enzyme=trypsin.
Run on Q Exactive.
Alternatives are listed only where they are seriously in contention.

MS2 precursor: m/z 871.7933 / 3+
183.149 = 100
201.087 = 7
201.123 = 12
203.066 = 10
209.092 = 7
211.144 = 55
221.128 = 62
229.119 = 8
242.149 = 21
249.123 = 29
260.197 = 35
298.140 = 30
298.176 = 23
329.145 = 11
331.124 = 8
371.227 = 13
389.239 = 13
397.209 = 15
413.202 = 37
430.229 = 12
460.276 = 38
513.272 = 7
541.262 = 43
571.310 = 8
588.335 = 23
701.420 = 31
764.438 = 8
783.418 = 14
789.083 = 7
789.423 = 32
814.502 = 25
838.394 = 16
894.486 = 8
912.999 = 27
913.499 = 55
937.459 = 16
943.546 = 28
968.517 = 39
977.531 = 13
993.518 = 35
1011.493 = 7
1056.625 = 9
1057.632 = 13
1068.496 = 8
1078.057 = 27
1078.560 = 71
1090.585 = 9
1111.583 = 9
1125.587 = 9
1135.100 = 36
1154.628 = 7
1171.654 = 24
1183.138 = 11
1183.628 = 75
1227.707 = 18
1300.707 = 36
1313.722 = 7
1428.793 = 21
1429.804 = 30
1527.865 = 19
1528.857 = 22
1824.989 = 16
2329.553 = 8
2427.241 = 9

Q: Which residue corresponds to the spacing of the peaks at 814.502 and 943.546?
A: Taking the difference yields 129.044, in agreement with glutamate (E), residue mass 129.043.

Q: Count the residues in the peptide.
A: The peptide is 23 residues long.

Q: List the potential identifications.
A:
1. FTPLSDQPAEVKEDLELLQAELK, probability 0.99

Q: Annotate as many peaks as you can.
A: 221.128: a2, 249.123: b2, 260.197: y2, 298.140: internal-PAE, 298.176: internal-PLS, 329.145: internal-QAE, 331.124: internal-SDQ, 371.227: y3-18, 389.239: y3, 397.209: internal-PAEV, 413.202: internal-PLSD, 460.276: y4, 541.262: internal-PLSDQ, 571.310: y5-17, 588.335: y5, 701.420: y6, 764.438: y13(2+), 789.083: y21(3+), 814.502: y7, 912.999: y16(2+), 913.499: y16(2+)+i, 943.546: y8, 968.517: y17-17(2+), 1056.625: y9, 1068.496: b10-18, 1078.057: y19(2+), 1125.587: y20-18(2+), 1154.628: y10-17, 1171.654: y10, 1183.138: y21(2+), 1300.707: y11, 1428.793: y12, 1429.804: y12+i, 1527.865: y13, 1528.857: y13+i, 1824.989: y16